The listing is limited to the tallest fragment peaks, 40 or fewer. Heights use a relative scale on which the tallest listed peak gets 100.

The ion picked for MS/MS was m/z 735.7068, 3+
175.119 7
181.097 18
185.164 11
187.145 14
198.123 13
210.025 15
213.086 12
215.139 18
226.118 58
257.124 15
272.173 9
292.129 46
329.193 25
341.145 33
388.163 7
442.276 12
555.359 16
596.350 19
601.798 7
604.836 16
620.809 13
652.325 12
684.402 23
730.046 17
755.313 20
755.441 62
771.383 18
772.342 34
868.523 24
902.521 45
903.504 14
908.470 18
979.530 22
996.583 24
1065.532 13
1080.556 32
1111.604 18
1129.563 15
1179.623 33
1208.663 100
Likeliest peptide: MQQQQGAPQPDQLAEILGPR
Match probability: 99%
Modifications: none
Molecular formula: C93H153N29O31S
Precursor error: -1.0 ppm
Intensity explained: 57%
Backbone bonds with an ion: 13 of 19
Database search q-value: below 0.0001
Protein: Thiol:disulfide interchange protein DsbG (dsbG, Q9I106)
Position in protein: 237-256
Precursor neutral mass: 2204.099 Da
Order not shown by the fragments: M1-Q3, Q4-A7, P8-Q9
Fragment assignments: 175.119 = y1 | 272.173 = y2 | 329.193 = y3 | 442.276 = y4 | 555.359 = y5 | 684.402 = y6 | 755.441 = y7 | 868.523 = y8 | 996.583 = y9 | 1111.604 = y10 | 1208.663 = y11 | 604.836 = y11^2 | 388.163 = b3 | 772.342 = b7 | 755.313 = b7-17 | 198.123 = int(PQ-28) | 213.086 = int(PD) | 226.118 = int(PQ) | 257.124 = int(QQ) | 341.145 = int(QPD)

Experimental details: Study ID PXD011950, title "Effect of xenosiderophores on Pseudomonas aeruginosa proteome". The sample material stems from Pseudomonas aeruginosa PAO1. Sample details: strain: PAO1; material: cell lysate; medium: iron-starvation medium. Proteolysis was carried out with trypsin. Which instrument? Q Exactive.